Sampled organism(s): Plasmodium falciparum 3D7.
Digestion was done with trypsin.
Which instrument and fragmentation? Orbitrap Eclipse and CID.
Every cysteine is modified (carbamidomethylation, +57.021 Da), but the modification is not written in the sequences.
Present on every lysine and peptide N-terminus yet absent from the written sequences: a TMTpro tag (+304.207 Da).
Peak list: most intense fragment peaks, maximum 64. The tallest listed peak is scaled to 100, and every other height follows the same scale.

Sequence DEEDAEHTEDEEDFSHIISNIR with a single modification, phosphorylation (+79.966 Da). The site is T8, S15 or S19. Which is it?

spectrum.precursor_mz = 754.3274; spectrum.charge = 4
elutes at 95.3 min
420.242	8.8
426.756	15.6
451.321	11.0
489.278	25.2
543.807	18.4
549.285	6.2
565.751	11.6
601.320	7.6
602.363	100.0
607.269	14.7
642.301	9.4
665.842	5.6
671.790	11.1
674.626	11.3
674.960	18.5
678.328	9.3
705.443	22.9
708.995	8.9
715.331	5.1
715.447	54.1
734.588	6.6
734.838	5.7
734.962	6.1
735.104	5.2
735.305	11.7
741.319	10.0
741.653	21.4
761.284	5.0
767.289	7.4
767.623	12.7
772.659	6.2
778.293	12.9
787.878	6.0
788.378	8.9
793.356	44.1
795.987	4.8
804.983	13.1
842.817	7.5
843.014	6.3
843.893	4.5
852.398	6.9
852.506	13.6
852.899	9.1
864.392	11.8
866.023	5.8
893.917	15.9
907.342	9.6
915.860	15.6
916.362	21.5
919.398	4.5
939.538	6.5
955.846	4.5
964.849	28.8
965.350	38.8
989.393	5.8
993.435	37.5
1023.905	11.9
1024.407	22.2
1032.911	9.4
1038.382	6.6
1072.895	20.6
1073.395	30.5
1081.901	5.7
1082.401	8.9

Judged by y9^2+ at 543.807, b10^2+ at 778.293 and b13^2+ at 964.849, the fit is to T8 and not to S15. It is T8, and not S19, that fits y5 at 602.363, y6 at 715.447 and b13^2+ at 964.849. The answer is T8, corresponding to DEEDAEHT[+79.9663]EDEEDFSHIISNIR.

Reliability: very high
Identified fragments: b1 (420.24), y7^2+ (426.76), y4 (489.28), y9^2+ (543.81), b2 (549.29), b7^2+ (565.75), y10^2+ (601.32), y5 (602.36), b8-98^2+ (607.27), y11^2+ (665.84), b9-98^2+ (671.79), y16^3+ (674.63), y16^3+ M+1 (674.96), b3 (678.33), y6 (715.45), y18^3+ (741.32), y18^3+ M+1 (741.65), b16^3+ (767.29), b16^3+ M+1 (767.62), b10^2+ (778.29), y13^2+ (787.88), y13^2+ M+1 (788.38), b4 (793.36), b17^3+ (804.98), b11^2+ (842.82), y14-17^2+ (843.89), y14^2+ (852.40), y7 (852.51), y14^2+ M+1 (852.90), b5 (864.39), y15-98^2+ (893.92), b12^2+ (907.34), b13-98^2+ (915.86), b13-98^2+ M+1 (916.36), y8 (939.54), b13-18^2+ (955.85), b13^2+ (964.85), b13^2+ M+1 (965.35), b14-98^2+ (989.39), b6 (993.44), b15-98^2+ (1032.91), b14^2+ (1038.38), b15-18^2+ (1072.90), b15-18^2+ M+1 (1073.40), b15^2+ (1081.90), b15^2+ M+1 (1082.40)